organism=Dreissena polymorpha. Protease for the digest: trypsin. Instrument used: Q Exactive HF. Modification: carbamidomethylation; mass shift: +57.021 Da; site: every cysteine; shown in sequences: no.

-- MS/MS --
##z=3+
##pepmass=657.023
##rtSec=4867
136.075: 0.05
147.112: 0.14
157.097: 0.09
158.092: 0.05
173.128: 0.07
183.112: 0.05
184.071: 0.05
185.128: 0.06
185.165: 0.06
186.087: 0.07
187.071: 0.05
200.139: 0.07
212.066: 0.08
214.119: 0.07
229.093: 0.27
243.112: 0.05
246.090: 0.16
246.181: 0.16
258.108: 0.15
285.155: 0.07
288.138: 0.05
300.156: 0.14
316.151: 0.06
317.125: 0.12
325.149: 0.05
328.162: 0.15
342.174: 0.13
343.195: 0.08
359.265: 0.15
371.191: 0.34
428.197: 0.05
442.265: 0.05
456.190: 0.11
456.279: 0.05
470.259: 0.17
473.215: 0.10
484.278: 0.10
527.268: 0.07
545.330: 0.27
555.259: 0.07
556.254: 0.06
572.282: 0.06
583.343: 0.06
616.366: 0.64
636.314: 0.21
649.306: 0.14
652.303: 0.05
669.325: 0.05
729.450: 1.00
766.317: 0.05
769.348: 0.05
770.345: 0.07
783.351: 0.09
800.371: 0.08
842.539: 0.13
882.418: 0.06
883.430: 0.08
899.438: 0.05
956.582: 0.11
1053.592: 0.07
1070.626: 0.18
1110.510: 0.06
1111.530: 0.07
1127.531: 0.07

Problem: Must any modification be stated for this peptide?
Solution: Nope.

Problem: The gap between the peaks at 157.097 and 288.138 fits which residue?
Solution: The gap amounts to 131.041; the matching residue is methionine (M) at residue mass 131.040.

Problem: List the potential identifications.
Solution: GVMNAVNNVNNIIAGELVK, 0.99

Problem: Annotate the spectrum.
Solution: 147.112 (y1+); 246.181 (y2+); 359.265 (y3+); 545.330 (y5+); 616.366 (y6+); 729.450 (y7+); 842.539 (y8+); 956.582 (y9+); 1070.626 (y10+); 157.097 (b2+); 288.138 (b3+); 473.215 (b5+); 572.282 (b6+); 800.371 (b8+); 899.438 (b9+); 1127.531 (b11+); 1053.592 (y10-NH3+); 456.190 (b5-NH3+); 555.259 (b6-NH3+); 783.351 (b8-NH3+); 882.418 (b9-NH3+); 1110.510 (b11-NH3+); 158.092 (internal-NA-CO); 185.128 (internal-IA); 186.087 (internal-NA); 187.071 (internal-GE); 214.119 (internal-VN); 229.093 (internal-NN); 246.090 (internal-MN); 258.108 (internal-AGE); 285.155 (internal-NAV); 300.156 (internal-GEL); 328.162 (internal-VNN); 371.191 (internal-IAGE)

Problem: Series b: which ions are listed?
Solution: b2, b3, b5, b6, b8, b9 and b11.

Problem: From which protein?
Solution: Enolase (DPMN_159151, A0A9D4IQG2), residues 61 to 79.